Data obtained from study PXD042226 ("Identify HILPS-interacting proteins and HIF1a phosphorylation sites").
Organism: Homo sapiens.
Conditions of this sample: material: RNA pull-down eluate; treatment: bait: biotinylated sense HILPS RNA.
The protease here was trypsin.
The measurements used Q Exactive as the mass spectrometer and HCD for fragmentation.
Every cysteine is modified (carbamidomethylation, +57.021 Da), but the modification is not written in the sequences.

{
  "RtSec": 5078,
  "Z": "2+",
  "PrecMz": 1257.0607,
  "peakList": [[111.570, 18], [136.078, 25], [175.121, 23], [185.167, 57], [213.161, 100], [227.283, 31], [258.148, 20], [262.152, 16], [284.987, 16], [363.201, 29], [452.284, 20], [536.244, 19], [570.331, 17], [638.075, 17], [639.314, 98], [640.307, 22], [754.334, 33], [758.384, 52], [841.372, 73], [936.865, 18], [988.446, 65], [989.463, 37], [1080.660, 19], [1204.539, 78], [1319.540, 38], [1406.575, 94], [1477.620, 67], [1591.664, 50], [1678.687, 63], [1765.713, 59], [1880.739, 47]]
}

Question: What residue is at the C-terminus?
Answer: Residue: arginine (R).

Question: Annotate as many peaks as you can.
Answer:
136.078: immonium Y
175.121: y1
185.167: a2
213.161: b2
258.148: int(VGT)
262.152: y2
363.201: y3
452.284: b5-18
639.314: y5
754.334: y6
841.372: y7
988.446: y8
1204.539: y10
1319.540: y11
1406.575: y12
1477.620: y13
1591.664: y14
1678.687: y15
1765.713: y16
1880.739: y17

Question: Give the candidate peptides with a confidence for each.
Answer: LVVGTYDSSNASDSEFSDFETSR
Match confidence: confident

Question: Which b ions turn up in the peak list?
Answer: b2.